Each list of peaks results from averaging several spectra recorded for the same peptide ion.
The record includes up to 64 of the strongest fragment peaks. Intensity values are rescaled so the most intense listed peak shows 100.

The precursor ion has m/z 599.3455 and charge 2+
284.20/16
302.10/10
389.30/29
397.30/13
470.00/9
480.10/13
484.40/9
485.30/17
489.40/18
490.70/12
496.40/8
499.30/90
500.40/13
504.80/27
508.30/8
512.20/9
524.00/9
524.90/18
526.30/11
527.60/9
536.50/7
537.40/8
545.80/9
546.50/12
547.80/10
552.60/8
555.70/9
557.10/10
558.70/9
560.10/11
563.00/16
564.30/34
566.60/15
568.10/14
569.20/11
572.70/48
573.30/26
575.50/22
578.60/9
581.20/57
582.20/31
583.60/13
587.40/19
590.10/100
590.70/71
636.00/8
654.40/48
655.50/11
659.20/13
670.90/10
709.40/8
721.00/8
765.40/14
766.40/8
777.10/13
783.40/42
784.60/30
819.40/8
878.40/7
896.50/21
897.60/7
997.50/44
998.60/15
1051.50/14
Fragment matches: 496.40: y4+ | 654.40: y6+ | 783.40: y7+ | 896.50: y8+ | 997.50: y9+ | 499.30: y9++ | 302.10: b3+ | 1051.50: b10+ | 765.40: y7-H2O+ | 878.40: y8-H2O+ | 526.30: b5-H2O+ | 573.30: a6+ | 284.20: y2+ or b3-H2O+ | 397.30: y3+ or b4-H2O+ | 590.10: precursor-H2O++ | 655.50: y6+ 13C | 897.60: y8+ 13C | 998.60: y9+ 13C
First choice: TVTLEGTVIHK [confident]
Modified residues: none
Formula: C53H92N14O17
Calculated monoisotopic mass: 1196.6765 Da
Share of listed intensity explained: 40%
Bonds covered: 6 of 10
Protein match: Structural maintenance of chromosomes protein 1 (psm1, O94383)
Position in protein: 645-655
Residues whose order the peaks leave open: T1-V2, G6-T7, V8-H10

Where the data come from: The biological source of the sample is Schizosaccharomyces pombe. Fragmentation mode: CID. Fragments were measured at unit resolution, so match them within 0.5 m/z.